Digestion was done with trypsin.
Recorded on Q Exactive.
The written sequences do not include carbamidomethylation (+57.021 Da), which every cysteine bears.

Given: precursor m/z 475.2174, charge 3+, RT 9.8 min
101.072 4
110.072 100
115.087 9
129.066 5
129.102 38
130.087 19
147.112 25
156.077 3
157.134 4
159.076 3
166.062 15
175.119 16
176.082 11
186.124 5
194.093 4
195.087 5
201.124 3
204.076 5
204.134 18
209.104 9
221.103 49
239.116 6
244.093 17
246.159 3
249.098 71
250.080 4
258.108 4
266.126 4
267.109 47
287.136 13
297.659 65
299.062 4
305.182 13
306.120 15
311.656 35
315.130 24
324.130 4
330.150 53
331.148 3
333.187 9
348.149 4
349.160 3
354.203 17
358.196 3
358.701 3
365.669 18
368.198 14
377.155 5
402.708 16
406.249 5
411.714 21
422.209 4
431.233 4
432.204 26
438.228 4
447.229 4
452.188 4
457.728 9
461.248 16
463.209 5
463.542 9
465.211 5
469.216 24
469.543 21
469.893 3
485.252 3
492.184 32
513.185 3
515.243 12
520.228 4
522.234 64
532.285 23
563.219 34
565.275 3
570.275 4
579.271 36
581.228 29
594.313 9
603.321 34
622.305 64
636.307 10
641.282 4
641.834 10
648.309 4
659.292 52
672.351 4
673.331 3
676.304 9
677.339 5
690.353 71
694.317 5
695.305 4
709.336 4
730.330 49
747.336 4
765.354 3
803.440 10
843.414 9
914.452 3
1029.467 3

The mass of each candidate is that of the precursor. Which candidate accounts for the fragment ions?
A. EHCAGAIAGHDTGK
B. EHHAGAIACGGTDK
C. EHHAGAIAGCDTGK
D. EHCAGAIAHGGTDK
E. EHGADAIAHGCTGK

EHGADAIAHGCTGK, listed as E. Matches among the b and y ions: 5 for A, 4 for B, 5 for C, 4 for D and 21 for E.

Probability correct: 0.99
Peak annotations: 101.072: internal GA-CO | 110.072: H immonium | 129.066: internal GA | 129.102: y1-H2O | 130.087: y1-NH3 | 147.112: y1 | 159.076: internal TG | 186.124: y2-H2O | 195.087: internal HG | 204.134: y2 | 209.104: internal AH | 239.116: a2 | 244.093: internal GAD | 249.098: b2-H2O | 266.126: internal HGA | 267.109: b2 | 305.182: y3 | 306.120: b3-H2O | 315.130: internal GADA | 324.130: b3 | 330.150: y6++ | 365.669: y7++ | 377.155: b4-H2O | 422.209: y8++ | 432.204: y13+++ | 457.728: y9++ | 465.211: y4 | 469.216: parent-H2O+++ | 469.543: parent-NH3+++ | 492.184: b5-H2O | 515.243: y10++ | 522.234: y5 | 563.219: b6-H2O | 579.271: y12++ | 581.228: b6 | 641.282: y6-H2O | 659.292: y6 | 676.304: b7-H2O | 694.317: b7 | 730.330: y7 | 747.336: b8-H2O | 765.354: b8 | 843.414: y8 | 914.452: y9 | 1029.467: y10
Looks chimeric with: AADRAHLSAAQSAR/3 at m/z 475.58, with 175.119: y1 | 258.108: b3 | 333.187: y3 | 461.248: y4 | 532.285: y5 | 603.321: y6 | 622.305: b6 | 690.353: y7 | 803.440: y8